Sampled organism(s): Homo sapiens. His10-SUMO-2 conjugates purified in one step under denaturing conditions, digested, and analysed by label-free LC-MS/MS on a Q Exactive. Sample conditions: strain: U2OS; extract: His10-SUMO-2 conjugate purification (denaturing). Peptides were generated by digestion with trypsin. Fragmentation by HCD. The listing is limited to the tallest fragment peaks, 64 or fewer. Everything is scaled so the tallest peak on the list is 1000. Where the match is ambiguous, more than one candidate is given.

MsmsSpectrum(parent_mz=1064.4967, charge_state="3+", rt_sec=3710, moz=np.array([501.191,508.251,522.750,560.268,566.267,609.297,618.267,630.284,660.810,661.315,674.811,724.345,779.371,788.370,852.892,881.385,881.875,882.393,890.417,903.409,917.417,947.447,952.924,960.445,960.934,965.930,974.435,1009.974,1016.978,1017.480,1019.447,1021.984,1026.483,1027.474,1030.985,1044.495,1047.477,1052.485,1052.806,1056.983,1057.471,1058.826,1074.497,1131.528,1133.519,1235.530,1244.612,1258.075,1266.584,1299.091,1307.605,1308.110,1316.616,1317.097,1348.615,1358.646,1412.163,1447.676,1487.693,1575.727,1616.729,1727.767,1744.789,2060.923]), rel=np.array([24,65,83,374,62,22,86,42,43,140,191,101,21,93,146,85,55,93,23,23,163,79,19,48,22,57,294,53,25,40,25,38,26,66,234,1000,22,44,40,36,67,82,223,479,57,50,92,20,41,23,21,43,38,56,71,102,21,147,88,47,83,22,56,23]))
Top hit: (+43.01)-VDLHTSGEHSELVQEENLSPGTQTPSNDK, probability 99%
Chemical formula: C131H207N39O54
Bond coverage: 17 of 28
Protein match: Zinc finger protein 281 (ZNF281, Q9Y2X9)
Protein positions: 633-661
Organism: Homo sapiens
Precursor neutral mass: 3190.468 Da
Stretches of unproven order: V1-H4, S6-E8, S10-E11, T22-Q23, P25-K29
Fragment matches: 501.191: int QEEN; 508.251: b4; 522.750: y10^2+; 560.268: y5; 566.267: y11^2+; 609.297: b5; 618.267: b11^2+; 661.315: y6; 674.811: b12^2+; 724.345: b13^2+; 779.371: b14-H2O^2+; 788.370: b14^2+; 852.892: b15^2+; 882.393: b8; 890.417: y8; 917.417: b16^2+; 947.447: y9; 965.930: b17-NH3^2+; 974.435: b17^2+; 1019.447: b9; 1021.984: b18-H2O^2+; 1026.483: y10-H2O; 1027.474: y10-NH3; 1030.985: b18^2+; 1044.495: y10; 1058.826: prec-NH3^3+; 1074.497: b19^2+; 1131.528: y11; 1235.530: b11; 1244.612: y12; 1307.605: b24-H2O^2+; 1308.110: b24-NH3^2+; 1316.616: b24^2+; 1348.615: b12; 1358.646: y13; 1447.676: b13; 1487.693: y14; 1575.727: b14; 1616.729: y15; 1727.767: y16-NH3; 1744.789: y16; 2060.923: b18